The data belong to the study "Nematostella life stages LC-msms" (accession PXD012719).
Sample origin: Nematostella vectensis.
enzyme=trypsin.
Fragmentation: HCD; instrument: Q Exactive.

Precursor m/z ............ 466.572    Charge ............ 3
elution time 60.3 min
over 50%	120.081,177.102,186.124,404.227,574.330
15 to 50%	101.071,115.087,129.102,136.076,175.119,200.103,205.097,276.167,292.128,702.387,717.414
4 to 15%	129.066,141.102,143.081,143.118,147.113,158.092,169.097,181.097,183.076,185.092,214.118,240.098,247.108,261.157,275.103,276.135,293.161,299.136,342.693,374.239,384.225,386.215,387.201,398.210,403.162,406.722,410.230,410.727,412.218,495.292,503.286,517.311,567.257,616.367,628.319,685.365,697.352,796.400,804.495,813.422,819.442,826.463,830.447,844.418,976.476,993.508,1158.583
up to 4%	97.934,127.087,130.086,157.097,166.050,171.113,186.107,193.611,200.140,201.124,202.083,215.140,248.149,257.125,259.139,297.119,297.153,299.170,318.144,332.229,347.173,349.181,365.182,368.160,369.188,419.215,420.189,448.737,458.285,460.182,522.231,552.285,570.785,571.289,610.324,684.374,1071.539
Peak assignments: 147.113 y1; 332.229 y3; 495.292 y4; 248.149 y4 2+; 610.324 y5; 697.352 y6; 349.181 y6 2+; 844.418 y7; 1071.539 y9; 1158.583 y10; 628.319 y11 2+; 419.215 y11 3+; 143.081 b2; 129.102 y1-H2O; 130.086 y1-NH3; 297.153 y5-NH3 2+; 570.785 y10-H2O 2+; 115.087 a2; 299.136 int(PSN); 412.218 int(PSNL); 120.081 F immonium; 136.076 Y immonium; 571.289 y10-H2O 2+ isotope
Rank 1: AAPSNLFSDYGKK, probability 98%
Calculated monoisotopic mass: 1396.6987 Da
Share of listed intensity explained: 26%
Protein match: Histidine kinase/HSP90-like ATPase domain-containing protein (NEMVEDRAFT_v1g181671, A7RT97)
Location: 409-421
Neutral mass: 1396.694 Da
Order not fixed by the main ion series: N5-L6, G11-K12
Looks chimeric with: GFAQYQQGIQTR (3+, m/z 466.24): 175.119 y1; 205.097 b2; 276.135 b3; 276.167 y2; 404.227 y3; 517.311 y4; 567.257 b5; 574.330 y5; 702.387 y6; 830.447 y7; 993.508 y8